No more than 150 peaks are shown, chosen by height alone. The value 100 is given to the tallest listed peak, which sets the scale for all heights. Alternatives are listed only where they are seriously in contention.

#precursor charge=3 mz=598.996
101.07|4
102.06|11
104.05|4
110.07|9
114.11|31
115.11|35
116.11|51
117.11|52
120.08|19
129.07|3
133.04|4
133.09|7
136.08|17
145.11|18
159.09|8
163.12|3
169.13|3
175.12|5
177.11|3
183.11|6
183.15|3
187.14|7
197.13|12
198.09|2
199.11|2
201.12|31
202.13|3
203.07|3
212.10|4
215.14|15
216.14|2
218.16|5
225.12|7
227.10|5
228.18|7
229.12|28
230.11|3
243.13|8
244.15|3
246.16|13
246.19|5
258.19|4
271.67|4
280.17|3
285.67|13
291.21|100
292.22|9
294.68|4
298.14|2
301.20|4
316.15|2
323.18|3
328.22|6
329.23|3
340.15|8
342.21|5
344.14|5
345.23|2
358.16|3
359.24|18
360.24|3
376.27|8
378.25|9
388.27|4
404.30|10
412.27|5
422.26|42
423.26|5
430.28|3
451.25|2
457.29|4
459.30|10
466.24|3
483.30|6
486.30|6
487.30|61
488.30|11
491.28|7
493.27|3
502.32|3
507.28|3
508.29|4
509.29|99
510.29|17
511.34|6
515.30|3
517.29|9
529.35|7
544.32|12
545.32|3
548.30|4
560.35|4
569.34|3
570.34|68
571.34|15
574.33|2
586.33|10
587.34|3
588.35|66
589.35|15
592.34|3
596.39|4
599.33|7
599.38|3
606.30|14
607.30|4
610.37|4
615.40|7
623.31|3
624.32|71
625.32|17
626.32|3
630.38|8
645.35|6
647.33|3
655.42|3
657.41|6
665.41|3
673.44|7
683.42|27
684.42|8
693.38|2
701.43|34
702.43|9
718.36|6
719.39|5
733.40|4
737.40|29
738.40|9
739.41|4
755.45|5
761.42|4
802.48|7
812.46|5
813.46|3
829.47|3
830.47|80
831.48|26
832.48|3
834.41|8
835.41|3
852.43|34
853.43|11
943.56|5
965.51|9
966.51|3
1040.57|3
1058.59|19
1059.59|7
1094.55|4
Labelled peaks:
291.21  y1 +K[iTRAQ4plex]
422.26  y2 +M
509.29  y3 +S
624.32  y4 +D
737.40  y5 +L
852.43  y6 +D
965.51  y7 +I
1094.55  y8 +E
246.16  b1 +[iTRAQ4plex]-T
359.24  b2 +L
487.30  b3 +Q
588.35  b4 +T
701.43  b5 +L
830.47  b6 +E
943.56  b7 +I
1058.59  b8 +D
491.28  y3-H2O
606.30  y4-H2O
719.39  y5-H2O
834.41  y6-H2O
570.34  b4-H2O
683.42  b5-H2O
812.46  b6-H2O
813.46  b6-NH3
1040.57  b8-H2O
218.16  a1
459.30  a3
560.35  a4
673.44  a5
802.48  a6
187.14  int. TL-CO
197.13  int. TL-H2O
201.12  int. ID-CO
203.07  int. DS
212.10  int. QT-H2O
215.14  int. TL
225.12  int. LE-H2O
229.12  int. ID
230.11  int. QT
243.13  int. LE
298.14  int. LDS-H2O
316.15  int. LDS
340.15  int. EID-H2O
344.14  int. DLD
358.16  int. EID
101.07  immonium Q
102.06  immonium E
104.05  immonium M
145.11  tag ion
114.11  reporter
115.11  reporter
116.11  reporter
117.11  reporter
202.13  int. ID-CO isotope
216.14  int. TL isotope
292.22  y1 isotope
360.24  b2 isotope
423.26  y2 isotope
488.30  b3 isotope
510.29  y3 isotope
571.34  b4-H2O isotope
589.35  b4 isotope
625.32  y4 isotope
626.32  y4 2nd isotope
684.42  b5-H2O isotope
702.43  b5 isotope
738.40  y5 isotope
739.41  y5 2nd isotope
831.48  b6 isotope
832.48  b6 2nd isotope
835.41  y6-H2O isotope
853.43  y6 isotope
966.51  y7 isotope
1059.59  b8 isotope
Peptide: [iTRAQ4plex]-TLQTLEIDLDSMK[iTRAQ4plex]
Chance of being right: 0.99
Modified residues: an iTRAQ 4-plex tag on the N-terminus and an iTRAQ 4-plex tag on K13; Chemical formula: C72[13C]6H135N17[15N]2O26S; Theoretical neutral mass: 1793.9688 Da; Matched intensity: 78%; Bonds covered: 12 of 12; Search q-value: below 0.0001; Protein match: Keratin, type I cytoskeletal 18 (Krt18, P05784); Protein's organism: Mus musculus; Precursor neutral mass: 1793.966 Da

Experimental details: In terms of species, the sample is from Mus musculus. Sample conditions: material: sperm; itraq mix: Cmtm4 knockout and wild type. The digestion used trypsin. Note that the instrument was Q Exactive.